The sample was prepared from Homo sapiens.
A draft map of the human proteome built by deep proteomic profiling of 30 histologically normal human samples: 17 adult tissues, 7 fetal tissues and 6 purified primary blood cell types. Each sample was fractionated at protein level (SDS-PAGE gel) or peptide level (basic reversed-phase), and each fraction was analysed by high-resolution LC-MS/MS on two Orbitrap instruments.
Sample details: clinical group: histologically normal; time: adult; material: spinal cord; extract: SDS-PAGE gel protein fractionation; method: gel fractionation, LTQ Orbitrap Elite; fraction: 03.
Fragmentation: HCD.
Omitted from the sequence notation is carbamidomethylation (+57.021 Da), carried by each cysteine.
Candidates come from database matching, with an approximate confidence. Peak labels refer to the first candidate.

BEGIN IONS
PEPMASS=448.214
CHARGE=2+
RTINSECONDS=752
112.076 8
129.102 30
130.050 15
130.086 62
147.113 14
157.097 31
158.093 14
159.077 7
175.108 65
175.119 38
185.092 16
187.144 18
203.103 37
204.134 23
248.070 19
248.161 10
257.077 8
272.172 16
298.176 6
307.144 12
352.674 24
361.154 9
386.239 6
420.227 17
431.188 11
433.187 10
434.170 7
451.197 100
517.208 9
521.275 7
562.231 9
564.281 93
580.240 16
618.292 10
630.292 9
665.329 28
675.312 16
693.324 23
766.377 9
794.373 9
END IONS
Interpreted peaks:
- y1+, 147.11
- y2+, 204.13
- y4+, 451.20
- y5+, 580.24
- y6+, 693.32
- y7+, 794.37
- b2+, 203.10
- y1-H2O+, 129.10
- y1-NH3+, 130.09
- y4-H2O+, 433.19
- y4-NH3+, 434.17
- y5-H2O+, 562.23
- y6-H2O+, 675.31
- b2-H2O+, 185.09
- b3-H2O+, 298.18
- a2+, 175.11
- internal-CS, 248.07
ID: TTIECSGK
Certainty: 0.99
Mods: only the fixed ones
Cleavages seen: 6 of 7
Neutral mass: 894.413 Da